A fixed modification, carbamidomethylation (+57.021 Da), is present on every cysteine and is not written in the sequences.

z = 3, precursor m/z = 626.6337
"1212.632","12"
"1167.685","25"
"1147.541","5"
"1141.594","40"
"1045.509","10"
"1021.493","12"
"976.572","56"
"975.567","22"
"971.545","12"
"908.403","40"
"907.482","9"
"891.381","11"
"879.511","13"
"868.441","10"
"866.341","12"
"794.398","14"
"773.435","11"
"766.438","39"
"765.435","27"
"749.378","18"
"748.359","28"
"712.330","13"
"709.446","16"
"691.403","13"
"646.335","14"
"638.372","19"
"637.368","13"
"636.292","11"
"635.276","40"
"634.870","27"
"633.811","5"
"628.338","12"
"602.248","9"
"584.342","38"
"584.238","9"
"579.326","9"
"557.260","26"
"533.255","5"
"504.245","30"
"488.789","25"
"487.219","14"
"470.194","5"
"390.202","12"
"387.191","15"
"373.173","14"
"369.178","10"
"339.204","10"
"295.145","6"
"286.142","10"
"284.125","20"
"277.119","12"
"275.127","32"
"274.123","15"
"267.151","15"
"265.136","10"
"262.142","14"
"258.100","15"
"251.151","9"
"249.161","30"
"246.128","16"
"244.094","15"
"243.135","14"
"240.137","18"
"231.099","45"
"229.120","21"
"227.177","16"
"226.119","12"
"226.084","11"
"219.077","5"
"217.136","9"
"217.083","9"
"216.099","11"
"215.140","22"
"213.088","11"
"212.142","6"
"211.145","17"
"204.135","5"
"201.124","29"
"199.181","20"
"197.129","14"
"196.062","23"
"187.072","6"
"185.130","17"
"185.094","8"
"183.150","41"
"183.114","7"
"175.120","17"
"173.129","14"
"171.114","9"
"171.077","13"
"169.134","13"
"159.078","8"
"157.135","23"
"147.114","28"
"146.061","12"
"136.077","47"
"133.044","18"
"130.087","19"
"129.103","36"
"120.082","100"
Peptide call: NEDGVSIAALCLMNQDK
Estimated confidence: 99%
Next best: none
Molecular formula: C76H128N22O29S2
Share of listed intensity explained: 17%
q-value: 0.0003
Identified fragments: y1+ +K 147.114 | y2+ +D 262.142 | y3+ +Q 390.202 | y4+ +N 504.245 | y7+ +CLM 908.403 | y8+ +L 1021.493 | b2+ +NE 244.094 | b6+ 602.248 | y1-H2O+ 129.103 | y1-NH3+ 130.087 | y3-NH3+ 373.173 | y4-NH3+ 487.219 | y7-NH3+ 891.381 | b2-H2O+ 226.084 | b6-H2O+ 584.238 | a2+ 216.099 | immonium C(cam) 133.044

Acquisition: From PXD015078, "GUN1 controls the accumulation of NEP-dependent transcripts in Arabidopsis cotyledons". The sample was taken from Arabidopsis thaliana. Cleavage enzyme: trypsin. Instrument = Q Exactive.